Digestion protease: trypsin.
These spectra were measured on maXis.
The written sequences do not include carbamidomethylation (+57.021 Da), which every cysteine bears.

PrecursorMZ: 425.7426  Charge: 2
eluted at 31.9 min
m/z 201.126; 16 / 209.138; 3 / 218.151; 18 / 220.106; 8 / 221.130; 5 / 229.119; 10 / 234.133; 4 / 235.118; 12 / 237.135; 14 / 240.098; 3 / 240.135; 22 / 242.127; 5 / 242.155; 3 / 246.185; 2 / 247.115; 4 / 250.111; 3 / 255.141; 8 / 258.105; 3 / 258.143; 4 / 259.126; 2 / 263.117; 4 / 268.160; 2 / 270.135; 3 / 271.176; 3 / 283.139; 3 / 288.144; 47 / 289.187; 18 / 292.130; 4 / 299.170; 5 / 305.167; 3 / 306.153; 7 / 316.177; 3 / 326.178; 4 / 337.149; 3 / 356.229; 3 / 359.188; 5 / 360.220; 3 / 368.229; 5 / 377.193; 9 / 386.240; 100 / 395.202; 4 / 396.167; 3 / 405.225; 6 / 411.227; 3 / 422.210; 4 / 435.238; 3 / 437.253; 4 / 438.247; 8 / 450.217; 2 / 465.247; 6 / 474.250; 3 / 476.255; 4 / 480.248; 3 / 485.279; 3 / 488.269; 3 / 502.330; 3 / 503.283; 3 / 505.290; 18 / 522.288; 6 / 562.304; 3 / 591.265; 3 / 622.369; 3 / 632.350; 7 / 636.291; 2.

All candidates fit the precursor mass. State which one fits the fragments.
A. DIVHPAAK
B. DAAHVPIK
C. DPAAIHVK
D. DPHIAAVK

Candidate A, DIVHPAAK. Compare the matched b and y ions: 8 for A, 2 for B, 2 for C and 2 for D.

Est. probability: 0.90
Peak labels: y4 (386.240), internal-PAA (240.135), y2 (218.151), y3 (289.187), a2 (201.126), b2 (229.119), internal-HPAA (377.193), internal-VHPA (405.225), b4 (465.247), y7++ (368.229), a4 (437.253), b5 (562.304), y6 (622.369), y3-H2O (271.176)